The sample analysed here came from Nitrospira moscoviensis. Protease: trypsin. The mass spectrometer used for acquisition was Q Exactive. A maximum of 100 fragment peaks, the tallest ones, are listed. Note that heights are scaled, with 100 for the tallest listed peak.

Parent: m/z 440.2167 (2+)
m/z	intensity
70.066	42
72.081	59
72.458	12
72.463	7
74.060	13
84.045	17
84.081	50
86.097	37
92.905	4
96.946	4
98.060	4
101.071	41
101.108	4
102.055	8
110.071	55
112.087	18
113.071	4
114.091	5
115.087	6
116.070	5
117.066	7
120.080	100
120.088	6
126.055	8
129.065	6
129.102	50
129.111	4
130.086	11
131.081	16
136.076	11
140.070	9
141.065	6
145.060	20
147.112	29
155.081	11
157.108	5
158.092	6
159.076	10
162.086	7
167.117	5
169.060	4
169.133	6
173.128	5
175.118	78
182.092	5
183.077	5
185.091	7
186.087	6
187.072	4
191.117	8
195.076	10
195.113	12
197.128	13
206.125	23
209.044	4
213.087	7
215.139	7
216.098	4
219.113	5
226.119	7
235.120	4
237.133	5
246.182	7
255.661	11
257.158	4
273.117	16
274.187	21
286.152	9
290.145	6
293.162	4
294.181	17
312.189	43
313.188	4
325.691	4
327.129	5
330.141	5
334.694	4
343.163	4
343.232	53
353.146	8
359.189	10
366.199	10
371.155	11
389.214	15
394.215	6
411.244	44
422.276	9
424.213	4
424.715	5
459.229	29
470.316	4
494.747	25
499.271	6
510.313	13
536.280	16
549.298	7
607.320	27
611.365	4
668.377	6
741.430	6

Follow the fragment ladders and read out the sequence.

The precursor's neutral mass is 878.419 Da, given m/z 440.2167 and charge 2+.

In the y series, reading runs from the C-terminus and begins at water plus a proton (19.018):
y1 175.118: +156.100 = R
y2 290.145: +115.027 = D
y3 389.214: +99.069 = V
y4 536.280: +147.066 = F
y5 607.320: +71.040 = A
Last y ion to whole peptide (MH+): 272.11 = a stretch that the mass alone does not identify

The b-ion series, read from the N-terminus, with a start of 1.007 (one proton):
b2 145.060: +144.053 = a gap (could be G + S, in either order)
b3 273.117: +128.057 = Q

Together the steps give {144.053}QAFVDR, with each open stretch written as its mass.

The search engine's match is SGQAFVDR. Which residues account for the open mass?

SG accounts for the 144.053 gap (calc. 144.053).
The peptide's calculated mass is 878.425 Da.

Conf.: 99%
Annotated peaks: 175.118 y1 +R | 290.145 y2 +D | 389.214 y3 +V | 536.280 y4 +F | 607.320 y5 +A | 145.060 b2 +SG | 273.117 b3 +Q | 157.108 y1-H2O | 158.092 y1-NH3 | 359.189 y6-H2O 2+ | 327.129 b4-NH3 | 117.066 a2 | 72.081 imm. V | 84.045 imm. Q-NH3 | 101.071 imm. Q | 112.087 imm. R-NH3 | 120.080 imm. F